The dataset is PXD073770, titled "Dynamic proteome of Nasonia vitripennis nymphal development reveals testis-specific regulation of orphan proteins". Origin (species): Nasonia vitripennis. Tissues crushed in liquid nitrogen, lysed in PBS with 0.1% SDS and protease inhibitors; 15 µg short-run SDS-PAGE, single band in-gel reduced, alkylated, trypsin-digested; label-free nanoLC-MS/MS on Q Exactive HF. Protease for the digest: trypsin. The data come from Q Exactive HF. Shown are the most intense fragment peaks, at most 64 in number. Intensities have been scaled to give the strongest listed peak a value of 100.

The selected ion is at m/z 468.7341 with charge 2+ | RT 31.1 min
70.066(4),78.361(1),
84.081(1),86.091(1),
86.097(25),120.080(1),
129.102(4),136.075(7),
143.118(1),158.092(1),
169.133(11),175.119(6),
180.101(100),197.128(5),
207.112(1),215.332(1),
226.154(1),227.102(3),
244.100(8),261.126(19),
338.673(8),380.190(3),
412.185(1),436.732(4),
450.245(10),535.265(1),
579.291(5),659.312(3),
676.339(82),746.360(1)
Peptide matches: {"LM[Oxidation]PEFQR": 0.99}
Theoretical neutral mass: 935.4535 Da
Error: +0.2 ppm
From protein: 1-Cys peroxiredoxin (100117827, A0A7M7H1T5)
Species: Nasonia vitripennis
Observed mass: 935.454 Da
Residues whose order the peaks leave open: L1-M2, F5-Q6
Fragment ions: 676.339 y5 | 86.097 L/I immonium | 261.126 b2 | 450.245 y3 | 338.673 y5++ | 175.119 y1 | 197.128 b2-CH4SO | 579.291 y4 | 70.066 P immonium | 436.732 precursor-CH4SO++ | 659.312 y5-NH3 | 227.102 internal PE | 158.092 y1-NH3 | 120.080 F immonium